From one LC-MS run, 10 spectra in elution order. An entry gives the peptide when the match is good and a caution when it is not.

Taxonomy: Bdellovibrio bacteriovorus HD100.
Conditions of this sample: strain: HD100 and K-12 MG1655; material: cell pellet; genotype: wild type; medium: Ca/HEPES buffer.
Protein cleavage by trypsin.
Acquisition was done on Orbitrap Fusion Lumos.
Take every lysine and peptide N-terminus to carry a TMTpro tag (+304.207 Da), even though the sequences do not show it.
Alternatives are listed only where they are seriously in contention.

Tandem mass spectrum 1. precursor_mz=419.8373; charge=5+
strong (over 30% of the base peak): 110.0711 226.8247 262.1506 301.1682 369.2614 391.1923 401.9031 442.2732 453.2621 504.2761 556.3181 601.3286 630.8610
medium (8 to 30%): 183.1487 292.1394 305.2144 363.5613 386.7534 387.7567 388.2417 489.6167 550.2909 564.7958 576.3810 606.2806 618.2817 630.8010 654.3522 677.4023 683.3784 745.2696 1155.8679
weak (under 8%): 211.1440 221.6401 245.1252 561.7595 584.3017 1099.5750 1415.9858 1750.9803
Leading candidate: KVHDDGPHPIESR [0.70] or KVHDDGPHPLESR [0.30]
Explained peaks (top candidate): 262.15 -> y2; 391.19 -> y3; 504.28 -> y4; 601.33 -> y5; 301.17 -> y5++; 561.76 -> y10++; 369.26 -> b1++; 363.56 -> b4+++; 401.90 -> b5+++; 630.86 -> b6++; 453.26 -> b7+++; 245.13 -> y2-NH3; 584.30 -> y5-NH3; 183.15 -> int. PI-CO; 211.14 -> int. PI; 292.14 -> int. GPH; 110.07 -> immonium H; 305.21 -> tag ion

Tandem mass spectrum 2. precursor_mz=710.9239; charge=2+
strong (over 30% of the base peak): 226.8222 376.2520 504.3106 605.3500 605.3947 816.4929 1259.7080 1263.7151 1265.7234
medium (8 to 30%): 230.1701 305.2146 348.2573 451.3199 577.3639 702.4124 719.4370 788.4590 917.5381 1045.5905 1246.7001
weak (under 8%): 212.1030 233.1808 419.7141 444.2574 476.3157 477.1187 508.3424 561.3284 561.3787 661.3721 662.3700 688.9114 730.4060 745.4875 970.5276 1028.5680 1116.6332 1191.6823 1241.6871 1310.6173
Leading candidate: AQTPNPGK [0.99]
Bonds covered: 7 of 7
Protein match: Dihydroorotate dehydrogenase (quinone) (pyrD, Q6MPX3)
Order taken from the database: none
Explained peaks: 451.32 -> y1; 508.34 -> y2; 605.39 -> y3; 719.44 -> y4; 816.49 -> y5; 917.54 -> y6; 1045.59 -> y7; 376.25 -> b1; 504.31 -> b2; 702.41 -> b4; 970.53 -> b7; 1028.57 -> y7-NH3; 348.26 -> a1; 476.32 -> a2; 577.36 -> a3; 212.10 -> int. PN; 305.21 -> tag ion

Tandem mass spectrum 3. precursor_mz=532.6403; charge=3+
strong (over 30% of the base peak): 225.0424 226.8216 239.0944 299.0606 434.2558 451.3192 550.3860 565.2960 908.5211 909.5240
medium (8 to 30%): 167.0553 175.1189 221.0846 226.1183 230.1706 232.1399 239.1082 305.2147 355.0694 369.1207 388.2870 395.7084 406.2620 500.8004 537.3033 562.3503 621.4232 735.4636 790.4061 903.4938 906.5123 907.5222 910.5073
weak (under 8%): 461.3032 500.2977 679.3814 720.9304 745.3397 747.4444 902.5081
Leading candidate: EMPQAGQVK [0.99]
Bonds covered: 6 of 8
Protein match: Ribonuclease Y 1 (rny1, Q6MNQ3)
Order taken from the database: P3-Q4, G6-Q7
Explained peaks: 451.32 -> y1; 550.39 -> y2; 735.46 -> y4; 434.26 -> b1; 565.30 -> b2; 790.41 -> b4; 406.26 -> a1; 537.30 -> a2; 305.21 -> tag ion

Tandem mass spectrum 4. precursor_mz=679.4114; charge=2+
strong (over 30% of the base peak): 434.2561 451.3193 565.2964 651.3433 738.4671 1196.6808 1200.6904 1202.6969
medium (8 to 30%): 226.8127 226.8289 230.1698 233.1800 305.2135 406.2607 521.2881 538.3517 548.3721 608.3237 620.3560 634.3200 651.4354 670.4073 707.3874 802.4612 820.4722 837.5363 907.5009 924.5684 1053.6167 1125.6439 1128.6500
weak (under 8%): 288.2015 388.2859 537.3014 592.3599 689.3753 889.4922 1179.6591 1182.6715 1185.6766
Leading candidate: ESVSLSK [0.99]
Bonds covered: 6 of 6
Protein match: ATP-dependent zinc metalloprotease FtsH 1 (ftsH1, Q6MLS7)
Order taken from the database: none
Explained peaks: 451.32 -> y1; 538.35 -> y2; 651.44 -> y3; 738.47 -> y4; 837.54 -> y5; 924.57 -> y6; 434.26 -> b1; 521.29 -> b2; 620.36 -> b3; 707.39 -> b4; 820.47 -> b5; 907.50 -> b6; 689.38 -> b4-H2O; 802.46 -> b5-H2O; 889.49 -> b6-H2O; 406.26 -> a1; 592.36 -> a3; 670.41 -> prec-H2O++; 305.21 -> tag ion

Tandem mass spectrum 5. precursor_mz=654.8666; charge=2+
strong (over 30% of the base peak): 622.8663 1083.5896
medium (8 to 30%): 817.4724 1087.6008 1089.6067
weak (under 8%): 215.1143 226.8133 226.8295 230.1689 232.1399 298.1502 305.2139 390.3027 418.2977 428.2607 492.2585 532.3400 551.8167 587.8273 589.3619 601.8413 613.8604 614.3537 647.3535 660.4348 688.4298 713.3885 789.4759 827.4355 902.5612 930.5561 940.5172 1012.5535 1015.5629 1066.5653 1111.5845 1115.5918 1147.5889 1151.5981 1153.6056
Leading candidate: LNGVELM(ox)GR [0.90]
Bonds covered: 7 of 8
Protein match: Putative RNA-binding protein (rbpA, Q6MN64)
Order taken from the database: G8-R9
Explained peaks: 232.14 -> y2; 492.26 -> y4; 418.30 -> b1; 532.34 -> b2; 589.36 -> b3; 688.43 -> b4; 817.47 -> b5; 930.56 -> b6; 215.11 -> y2-NH3; 428.26 -> y4-CH4SO; 713.39 -> y7-CH4SO; 827.44 -> y8-CH4SO; 390.30 -> a1; 660.43 -> a4; 789.48 -> a5; 902.56 -> a6; 622.87 -> prec-CH4SO++; 305.21 -> tag ion

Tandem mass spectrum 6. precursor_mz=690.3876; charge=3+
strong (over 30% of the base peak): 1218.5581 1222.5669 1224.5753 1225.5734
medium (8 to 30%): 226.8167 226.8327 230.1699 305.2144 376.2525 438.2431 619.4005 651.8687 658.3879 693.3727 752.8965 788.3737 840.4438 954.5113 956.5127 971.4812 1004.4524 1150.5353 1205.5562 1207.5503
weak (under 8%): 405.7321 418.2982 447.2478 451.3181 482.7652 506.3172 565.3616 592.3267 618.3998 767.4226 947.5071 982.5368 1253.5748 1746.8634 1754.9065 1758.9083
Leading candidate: ISGQIDRIDSDGGK [0.90]
Bonds covered: 4 of 13
Protein match: Putative exonuclease (Bd3140, Q6MIL5)
Order taken from the database: S2-D9, S10-D11
Explained peaks: 451.32 -> y1; 565.36 -> y3; 767.42 -> y5; 418.30 -> b1; 651.87 -> b9++; 752.90 -> b11++; 305.21 -> tag ion
Probable co-eluting peptide: ASETFMYAR (2+), giving 592.33 -> b3; 693.37 -> b4; 788.37 -> y6; 840.44 -> b5; 971.48 -> b6; 1004.45 -> y8

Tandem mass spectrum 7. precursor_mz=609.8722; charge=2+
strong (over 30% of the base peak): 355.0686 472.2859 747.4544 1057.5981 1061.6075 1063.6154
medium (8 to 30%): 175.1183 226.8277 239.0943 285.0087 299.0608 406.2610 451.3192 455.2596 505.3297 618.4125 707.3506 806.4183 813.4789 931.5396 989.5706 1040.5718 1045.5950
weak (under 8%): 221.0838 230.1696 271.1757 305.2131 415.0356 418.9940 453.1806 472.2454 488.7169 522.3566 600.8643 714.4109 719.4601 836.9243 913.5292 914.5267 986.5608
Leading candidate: TVLEPSLR [0.99]
Bonds covered: 6 of 7
Protein match: ATP-dependent protease La (B9G79_08100, A0A1Z3N7V9)
Order taken from the database: P5-S6
Explained peaks: 175.12 -> y1; 472.29 -> y4; 714.41 -> y6; 813.48 -> y7; 406.26 -> b1; 505.33 -> b2; 618.41 -> b3; 747.45 -> b4; 931.54 -> b6; 271.18 -> y2-NH3; 455.26 -> y4-NH3; 913.53 -> b6-H2O; 719.46 -> a4; 600.86 -> prec-H2O++; 305.21 -> tag ion

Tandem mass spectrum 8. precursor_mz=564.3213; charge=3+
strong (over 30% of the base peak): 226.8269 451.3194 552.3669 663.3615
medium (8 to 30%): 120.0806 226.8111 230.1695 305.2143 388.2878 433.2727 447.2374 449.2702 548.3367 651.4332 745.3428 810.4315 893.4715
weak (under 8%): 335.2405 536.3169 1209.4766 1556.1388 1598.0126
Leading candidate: SGVDFTEVTK [0.99]
Bonds covered: 7 of 9
Protein match: Transcriptional regulator, LysR family (lysR, Q6MPF2)
Order taken from the database: S1-G2, T6-E7
Explained peaks: 451.32 -> y1; 552.37 -> y2; 651.43 -> y3; 449.27 -> b2; 548.34 -> b3; 663.36 -> b4; 810.43 -> b5; 893.47 -> b6-H2O; 120.08 -> immonium F; 305.21 -> tag ion

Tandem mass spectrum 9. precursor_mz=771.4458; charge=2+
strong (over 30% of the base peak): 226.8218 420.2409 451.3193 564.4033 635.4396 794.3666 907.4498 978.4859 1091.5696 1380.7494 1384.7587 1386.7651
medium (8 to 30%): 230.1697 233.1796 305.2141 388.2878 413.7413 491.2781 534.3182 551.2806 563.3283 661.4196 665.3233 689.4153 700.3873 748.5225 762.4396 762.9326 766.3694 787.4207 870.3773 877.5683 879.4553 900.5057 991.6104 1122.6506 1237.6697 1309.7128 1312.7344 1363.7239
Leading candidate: DMNELALK [0.99]
Bonds covered: 7 of 7
Protein match: RNA methyltransferase, TrmH family, group (Bd2995, Q6MIZ9)
Order taken from the database: none
Explained peaks: 451.32 -> y1; 564.40 -> y2; 635.44 -> y3; 748.52 -> y4; 877.57 -> y5; 991.61 -> y6; 1122.65 -> y7; 420.24 -> b1; 551.28 -> b2; 665.32 -> b3; 794.37 -> b4; 907.45 -> b5; 978.49 -> b6; 1091.57 -> b7; 766.37 -> a4; 879.46 -> a5; 762.44 -> prec-H2O++; 762.93 -> prec-NH3++; 305.21 -> tag ion

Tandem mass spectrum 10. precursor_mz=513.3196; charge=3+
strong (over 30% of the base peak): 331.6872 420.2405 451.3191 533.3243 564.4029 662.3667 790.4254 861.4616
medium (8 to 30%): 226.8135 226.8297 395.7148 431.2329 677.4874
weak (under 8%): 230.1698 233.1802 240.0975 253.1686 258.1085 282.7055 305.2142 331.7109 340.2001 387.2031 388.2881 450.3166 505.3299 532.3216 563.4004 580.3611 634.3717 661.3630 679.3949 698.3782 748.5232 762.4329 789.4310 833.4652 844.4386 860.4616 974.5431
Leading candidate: DIEQAIIK [0.99]
Bonds covered: 7 of 7
Protein match: Ribosome-recycling factor (frr, P61302)
Order taken from the database: none
Explained peaks: 451.32 -> y1; 564.40 -> y2; 282.71 -> y2++; 677.49 -> y3; 748.52 -> y4; 420.24 -> b1; 533.32 -> b2; 662.37 -> b3; 790.43 -> b4; 861.46 -> b5; 974.54 -> b6; 844.44 -> b5-NH3; 505.33 -> a2; 634.37 -> a3; 762.43 -> a4; 833.47 -> a5; 240.10 -> int. EQ-H2O; 258.11 -> int. EQ; 305.21 -> tag ion